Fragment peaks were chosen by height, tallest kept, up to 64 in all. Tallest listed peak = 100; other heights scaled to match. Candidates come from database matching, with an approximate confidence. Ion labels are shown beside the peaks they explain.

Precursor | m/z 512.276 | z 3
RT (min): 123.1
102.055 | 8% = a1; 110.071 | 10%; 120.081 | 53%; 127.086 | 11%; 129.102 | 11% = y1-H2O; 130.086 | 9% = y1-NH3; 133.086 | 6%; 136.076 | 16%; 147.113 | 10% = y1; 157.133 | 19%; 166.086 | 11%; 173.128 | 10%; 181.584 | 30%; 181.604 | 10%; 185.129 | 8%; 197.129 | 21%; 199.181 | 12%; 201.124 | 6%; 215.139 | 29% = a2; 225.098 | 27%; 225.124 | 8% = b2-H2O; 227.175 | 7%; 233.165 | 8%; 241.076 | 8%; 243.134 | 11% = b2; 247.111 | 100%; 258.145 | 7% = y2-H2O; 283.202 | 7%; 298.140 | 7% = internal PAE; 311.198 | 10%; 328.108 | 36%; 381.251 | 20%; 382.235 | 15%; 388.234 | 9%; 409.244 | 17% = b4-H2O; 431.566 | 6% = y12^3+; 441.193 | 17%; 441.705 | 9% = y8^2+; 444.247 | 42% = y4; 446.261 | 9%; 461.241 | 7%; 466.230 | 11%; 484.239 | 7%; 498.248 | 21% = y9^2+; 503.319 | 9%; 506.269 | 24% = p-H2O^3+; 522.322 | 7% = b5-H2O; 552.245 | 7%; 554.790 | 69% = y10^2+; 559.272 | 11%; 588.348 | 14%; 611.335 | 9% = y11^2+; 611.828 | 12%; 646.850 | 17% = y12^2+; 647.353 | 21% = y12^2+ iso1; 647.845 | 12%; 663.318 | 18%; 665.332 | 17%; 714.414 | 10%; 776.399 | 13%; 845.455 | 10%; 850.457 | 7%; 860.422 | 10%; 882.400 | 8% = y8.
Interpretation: ELAILLGMLDPAEK, carrying a sodium ion in place of a proton (+21.982 Da) at an undetermined site
Posterior probability: 90%
From protein: Peroxiredoxin-6 (PRDX6, P30041)
Residues: 109-122
Observed mass: 1533.806 Da

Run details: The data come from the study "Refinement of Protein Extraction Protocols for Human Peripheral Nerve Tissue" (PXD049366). The specimen is from Homo sapiens. Sample details: material: sural nerve tissue, fresh frozen; extract: RIPA buffer then 8 M urea, Bullet Blender; dose: 4700 µg tissue. Peptides were produced with trypsin as the protease. Acquisition details: instrument Orbitrap Eclipse, fragmentation HCD.